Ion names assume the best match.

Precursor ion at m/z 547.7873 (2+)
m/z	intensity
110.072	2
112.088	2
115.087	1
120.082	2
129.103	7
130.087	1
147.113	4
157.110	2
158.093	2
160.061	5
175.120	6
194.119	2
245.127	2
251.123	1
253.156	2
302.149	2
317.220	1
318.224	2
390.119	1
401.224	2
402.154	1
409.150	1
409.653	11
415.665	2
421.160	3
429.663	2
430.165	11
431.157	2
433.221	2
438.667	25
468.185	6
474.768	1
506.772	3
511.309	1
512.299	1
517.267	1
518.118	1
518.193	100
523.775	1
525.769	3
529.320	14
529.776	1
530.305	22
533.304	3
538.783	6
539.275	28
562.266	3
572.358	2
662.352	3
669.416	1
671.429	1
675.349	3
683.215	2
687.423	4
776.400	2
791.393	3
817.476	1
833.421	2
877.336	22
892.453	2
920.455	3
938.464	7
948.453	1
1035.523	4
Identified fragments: 175.12 [y1 +R], 533.30 [y5], 662.35 [y6 +E], 791.39 [y7 +E], 938.46 [y8 +F], 433.22 [b3 +RFE], 562.27 [b4 +E], 675.35 [b5 +L], 776.40 [b6 +T], 833.42 [b7 +G], 920.46 [b8 +S], 157.11 [y1-H2O], 158.09 [y1-NH3], 245.13 [y2-NH3], 302.15 [y3-NH3], 892.45 [a8], 538.78 [p-H2O++], 539.28 [p-NH3++], 112.09 [imm R-NH3], 120.08 [imm F]
Peptide: RFEELTGSR [near certain, 99%]
Monoisotopic mass: 1093.5516 Da
Mass error: +7.7 ppm
Share of listed intensity explained: 23%
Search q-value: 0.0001
From protein: AMP-dependent synthetase/ligase (DEACI_1854, A0A8S0WXY8)
Location: 350-358
Neutral mass: 1093.560 Da
Order not fixed by the main ion series: none

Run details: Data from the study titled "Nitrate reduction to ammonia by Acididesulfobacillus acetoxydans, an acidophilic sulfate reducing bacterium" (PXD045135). Sample species: Acididesulfobacillus acetoxydans. Conditions of this sample: strain: DSM 29876; material: cells; medium: anoxic basal medium with glycerol and yeast extract; time: mid-exponential phase; treatment: sulfate as electron acceptor (20 mM sulfate). The peptides come from proteins digested with trypsin. The peptide ions were fragmented by HCD; the mass spectrometer was Orbitrap Exploris 480.